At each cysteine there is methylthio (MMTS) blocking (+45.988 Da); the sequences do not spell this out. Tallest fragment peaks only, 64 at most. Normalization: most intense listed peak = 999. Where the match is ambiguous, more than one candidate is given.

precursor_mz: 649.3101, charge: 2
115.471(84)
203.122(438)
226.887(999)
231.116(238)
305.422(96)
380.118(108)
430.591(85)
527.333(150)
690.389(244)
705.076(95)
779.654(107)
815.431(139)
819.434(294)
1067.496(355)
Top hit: MVCVEYPGVVR
Confidence: firm
Formula: C56H92N14O15S3
Calculated monoisotopic mass: 1296.6029 Da
Mass error: +2.1 ppm
Explained intensity: 53%
Cleavages seen: 5 of 10
Protein match: General transcription factor 3C polypeptide 5 (GTF3C5, Q9Y5Q8)
Order not fixed by the main ion series: M1-V2, P7-R11
Fragment assignments: 203.122 -> a2, 1067.496 -> y9, 819.434 -> y7, 690.389 -> y6, 231.116 -> b2, 527.333 -> y5, 380.118 -> b3

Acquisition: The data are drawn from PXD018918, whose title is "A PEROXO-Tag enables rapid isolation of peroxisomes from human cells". Sample species: Homo sapiens. Sample details: strain: HEK293T; material: whole-cell lysate; extract: none (whole-cell digest); pool: Control-PEROXO and HA-PEROXO cells combined, high pH fractionated. Protease for the digest: trypsin. Spectrometer: Q Exactive HF-X.